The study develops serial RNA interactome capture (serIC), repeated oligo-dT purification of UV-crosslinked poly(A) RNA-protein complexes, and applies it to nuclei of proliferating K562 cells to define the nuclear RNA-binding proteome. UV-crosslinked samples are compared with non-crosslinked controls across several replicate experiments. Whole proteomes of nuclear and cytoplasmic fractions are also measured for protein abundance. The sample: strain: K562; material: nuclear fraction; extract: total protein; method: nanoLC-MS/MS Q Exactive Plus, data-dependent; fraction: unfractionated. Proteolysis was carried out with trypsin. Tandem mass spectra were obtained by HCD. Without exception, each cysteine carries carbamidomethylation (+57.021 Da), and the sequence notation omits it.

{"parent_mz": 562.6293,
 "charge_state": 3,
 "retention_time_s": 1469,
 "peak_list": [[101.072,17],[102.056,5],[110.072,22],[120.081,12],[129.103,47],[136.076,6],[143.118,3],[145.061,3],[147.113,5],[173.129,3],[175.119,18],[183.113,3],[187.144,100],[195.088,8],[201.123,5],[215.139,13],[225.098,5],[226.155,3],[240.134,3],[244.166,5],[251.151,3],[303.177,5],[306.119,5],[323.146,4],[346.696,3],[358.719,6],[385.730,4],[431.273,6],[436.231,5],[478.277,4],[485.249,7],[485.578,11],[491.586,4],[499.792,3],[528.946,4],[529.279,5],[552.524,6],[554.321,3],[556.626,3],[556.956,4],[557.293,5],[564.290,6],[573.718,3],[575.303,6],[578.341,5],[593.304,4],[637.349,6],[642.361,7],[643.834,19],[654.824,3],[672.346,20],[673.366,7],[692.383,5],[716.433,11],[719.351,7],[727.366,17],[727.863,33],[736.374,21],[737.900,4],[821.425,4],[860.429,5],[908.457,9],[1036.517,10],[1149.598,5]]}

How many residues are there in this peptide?
14 residues long.

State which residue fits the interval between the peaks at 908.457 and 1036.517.
Between the peaks lies a gap of 128.060, matching glutamine (Q), for which the residue mass is 128.059.

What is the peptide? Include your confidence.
{"TIQGHLQSENFKQR": "99%"}

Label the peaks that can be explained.
101.072 [Q immonium], 102.056 [E immonium], 110.072 [H immonium], 120.081 [F immonium], 175.119 [y1], 187.144 [a2], 195.088 [internal GH], 215.139 [b2], 251.151 [internal HL], 303.177 [y2], 323.146 [internal QGH], 346.696 [y5²⁺], 431.273 [y3], 436.231 [internal IQGH], 528.946 [y13³⁺], 529.279 [y13³⁺ iso1], 556.626 [parent-H2O³⁺], 556.956 [parent-NH3³⁺], 557.293 [parent-NH3³⁺ iso1], 575.303 [y9²⁺], 578.341 [y4], 643.834 [y10²⁺], 672.346 [y11²⁺], 692.383 [y5], 727.366 [y12-H2O²⁺], 727.863 [y12-NH3²⁺], 736.374 [y12²⁺], 821.425 [y6], 908.457 [y7], 1036.517 [y8], 1149.598 [y9]